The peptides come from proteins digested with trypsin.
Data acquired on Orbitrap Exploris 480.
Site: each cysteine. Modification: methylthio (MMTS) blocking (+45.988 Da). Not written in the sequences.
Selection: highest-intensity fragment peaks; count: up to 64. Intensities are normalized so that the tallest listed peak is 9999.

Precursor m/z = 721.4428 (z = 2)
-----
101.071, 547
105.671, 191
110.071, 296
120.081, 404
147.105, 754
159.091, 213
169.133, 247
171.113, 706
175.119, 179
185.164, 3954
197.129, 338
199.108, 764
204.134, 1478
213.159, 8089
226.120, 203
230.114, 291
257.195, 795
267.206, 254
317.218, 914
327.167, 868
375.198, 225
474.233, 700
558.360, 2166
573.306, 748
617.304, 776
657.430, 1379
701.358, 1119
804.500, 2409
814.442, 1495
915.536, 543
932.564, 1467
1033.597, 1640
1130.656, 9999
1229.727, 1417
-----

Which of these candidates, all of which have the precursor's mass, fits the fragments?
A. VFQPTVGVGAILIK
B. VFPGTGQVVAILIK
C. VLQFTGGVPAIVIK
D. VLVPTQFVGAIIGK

D: VLVPTQFVGAIIGK. How many b and y ions does each candidate match? 2 for A, 0 for B, 2 for C and 10 for D.

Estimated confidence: very strong
What each peak is: {"1130.656": "y(11)", "213.159": "b(2)", "185.164": "a(2)", "804.500": "y(8)", "558.360": "y(6)", "1033.597": "y(10)", "204.134": "y(2)", "932.564": "y(9)", "1229.727": "y(12)", "657.430": "y(7)", "317.218": "y(3)", "327.167": "PTQ internal", "199.108": "PT internal", "573.306": "PTQFV internal", "171.113": "IG internal", "474.233": "PTQF internal", "101.071": "Imm-Q", "915.536": "y(9)-NH3", "120.081": "Imm-F", "197.129": "VP internal", "230.114": "TQ internal", "169.133": "VP-CO internal"}